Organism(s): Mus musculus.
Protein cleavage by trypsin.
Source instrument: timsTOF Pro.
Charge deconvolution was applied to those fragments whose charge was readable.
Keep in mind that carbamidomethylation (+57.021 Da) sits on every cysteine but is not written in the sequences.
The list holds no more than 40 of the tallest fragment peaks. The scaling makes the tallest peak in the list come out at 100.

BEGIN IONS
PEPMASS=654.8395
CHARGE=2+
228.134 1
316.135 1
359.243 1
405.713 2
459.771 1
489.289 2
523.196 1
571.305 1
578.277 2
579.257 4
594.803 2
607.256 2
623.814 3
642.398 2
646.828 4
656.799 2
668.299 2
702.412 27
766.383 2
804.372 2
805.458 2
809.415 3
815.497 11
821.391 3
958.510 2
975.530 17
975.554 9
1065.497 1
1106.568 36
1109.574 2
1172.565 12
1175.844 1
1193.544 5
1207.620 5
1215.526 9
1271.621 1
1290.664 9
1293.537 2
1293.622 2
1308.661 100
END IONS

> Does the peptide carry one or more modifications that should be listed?
Yes, as follows: hydroxyisobutyrylation on K6.

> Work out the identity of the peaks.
[(359.243, "y3 +ALR"), (702.412, "y5 +K(hib)E"), (815.497, "y6 +I"), (975.530, "y7 +C"), (1106.568, "y8 +M"), (1207.620, "y9 +T"), (607.256, "b5"), (821.391, "b6 +K(hib)"), (958.510, "y7-17"), (316.135, "b3-18"), (804.372, "b6-17"), (1308.661, "parent")]

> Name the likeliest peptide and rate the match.
1. TTMCIK(hib)EALR 0.90

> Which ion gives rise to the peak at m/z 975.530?
The signal at m/z 975.530 is annotated y7: the last 7 residues (CIKEALR), charge 1+.

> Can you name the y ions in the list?
y3, y5, y6, y7, y8 and y9.

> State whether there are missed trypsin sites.
No site was missed.